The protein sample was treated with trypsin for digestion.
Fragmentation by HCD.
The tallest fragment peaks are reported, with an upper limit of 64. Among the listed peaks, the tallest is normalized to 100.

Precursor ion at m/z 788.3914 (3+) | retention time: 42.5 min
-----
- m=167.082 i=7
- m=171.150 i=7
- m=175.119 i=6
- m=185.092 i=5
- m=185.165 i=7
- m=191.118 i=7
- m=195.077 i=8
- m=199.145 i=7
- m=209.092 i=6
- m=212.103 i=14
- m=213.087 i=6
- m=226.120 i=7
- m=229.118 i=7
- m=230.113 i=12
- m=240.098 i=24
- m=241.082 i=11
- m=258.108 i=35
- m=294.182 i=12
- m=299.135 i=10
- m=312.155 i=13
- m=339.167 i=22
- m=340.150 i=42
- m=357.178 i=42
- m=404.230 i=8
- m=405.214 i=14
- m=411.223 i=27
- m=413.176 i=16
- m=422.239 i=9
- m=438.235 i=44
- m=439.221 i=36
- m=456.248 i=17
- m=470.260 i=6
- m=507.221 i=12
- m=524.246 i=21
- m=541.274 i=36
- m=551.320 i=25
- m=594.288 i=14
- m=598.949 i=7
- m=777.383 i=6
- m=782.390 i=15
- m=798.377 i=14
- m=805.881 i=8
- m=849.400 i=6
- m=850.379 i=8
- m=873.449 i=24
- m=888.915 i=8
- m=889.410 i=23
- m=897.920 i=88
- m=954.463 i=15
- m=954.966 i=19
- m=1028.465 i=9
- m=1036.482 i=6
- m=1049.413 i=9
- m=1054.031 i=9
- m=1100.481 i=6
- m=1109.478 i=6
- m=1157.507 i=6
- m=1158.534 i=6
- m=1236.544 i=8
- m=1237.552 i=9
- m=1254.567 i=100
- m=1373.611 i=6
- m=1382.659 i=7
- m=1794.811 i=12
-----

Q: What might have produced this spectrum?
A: QEVVIPSNNKPEETGFGDQFK [99%]

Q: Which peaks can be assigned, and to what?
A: 167.08 PS-H2O internal, 171.15 VV-CO internal, 185.09 PS internal, 199.15 VV internal, 229.12 EV internal, 230.11 a2, 240.10 b2-H2O, 241.08 b2-NH3, 258.11 b2, 294.18 y2, 299.14 PSN internal, 339.17 b3-H2O, 340.15 b3-NH3, 357.18 b3, 404.23 y3-H2O, 405.21 y3-NH3, 413.18 PSNN internal, 422.24 y3, 438.24 b4-H2O, 439.22 b4-NH3, 456.25 b4, 541.27 PSNNK internal, 551.32 b5-H2O, 594.29 y5, 782.39 p-H2O 3+, 798.38 y7, 805.88 y14 2+, 849.40 y15 2+, 888.92 y16-H2O 2+, 889.41 y16-NH3 2+, 897.92 y16 2+, 954.46 y17 2+, 954.97 y17 2+ isotope, 1028.47 y9, 1157.51 y10, 1236.54 y11-H2O, 1237.55 y11-NH3, 1254.57 y11, 1382.66 y12, 1794.81 y16